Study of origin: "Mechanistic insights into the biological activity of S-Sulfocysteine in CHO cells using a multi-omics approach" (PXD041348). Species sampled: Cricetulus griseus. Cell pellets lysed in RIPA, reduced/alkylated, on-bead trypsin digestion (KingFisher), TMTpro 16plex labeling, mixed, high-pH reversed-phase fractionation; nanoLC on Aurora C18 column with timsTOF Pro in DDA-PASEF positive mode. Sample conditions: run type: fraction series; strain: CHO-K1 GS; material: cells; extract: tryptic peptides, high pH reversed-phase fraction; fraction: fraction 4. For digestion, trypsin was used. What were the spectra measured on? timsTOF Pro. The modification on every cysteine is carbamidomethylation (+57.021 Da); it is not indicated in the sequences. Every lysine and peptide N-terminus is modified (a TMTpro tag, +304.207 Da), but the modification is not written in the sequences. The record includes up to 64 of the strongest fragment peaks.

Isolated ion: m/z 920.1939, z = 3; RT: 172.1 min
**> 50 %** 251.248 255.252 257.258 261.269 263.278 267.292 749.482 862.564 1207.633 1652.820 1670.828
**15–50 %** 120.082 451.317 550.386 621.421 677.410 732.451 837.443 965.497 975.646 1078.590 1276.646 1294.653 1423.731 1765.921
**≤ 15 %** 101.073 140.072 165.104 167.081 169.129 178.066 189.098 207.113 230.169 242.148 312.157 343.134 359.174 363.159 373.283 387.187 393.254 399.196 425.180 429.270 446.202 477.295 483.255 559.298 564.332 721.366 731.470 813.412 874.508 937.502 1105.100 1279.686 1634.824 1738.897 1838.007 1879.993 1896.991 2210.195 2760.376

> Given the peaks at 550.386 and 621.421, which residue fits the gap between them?
The spacing comes out at 71.035. That corresponds to alanine (A), residue mass 71.037.

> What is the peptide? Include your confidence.
TASLCQLESFQTLLIQAVK - secure, 99%

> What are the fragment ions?
120.08 → Imm-F
242.15 → int QL
451.32 → y1
477.30 → b2
550.39 → y2
564.33 → b3
621.42 → y3
677.41 → b4
731.47 → y4-H2O
732.45 → y4-NH3
749.48 → y4
837.44 → b5
862.56 → y5
937.50 → a6
965.50 → b6
975.65 → y6
1078.59 → b7
1207.63 → b8
1276.65 → b9-H2O
1294.65 → b9
1652.82 → b12-H2O
1670.83 → b12
1765.92 → b13-H2O
1896.99 → b14

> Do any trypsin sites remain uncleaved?
Missed sites: 0.

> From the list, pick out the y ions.
y1, y2, y3, y4, y5 and y6.

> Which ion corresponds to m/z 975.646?
Peak at m/z 975.646, assigned y6: the last 6 residues (LIQAVK), charge 1+.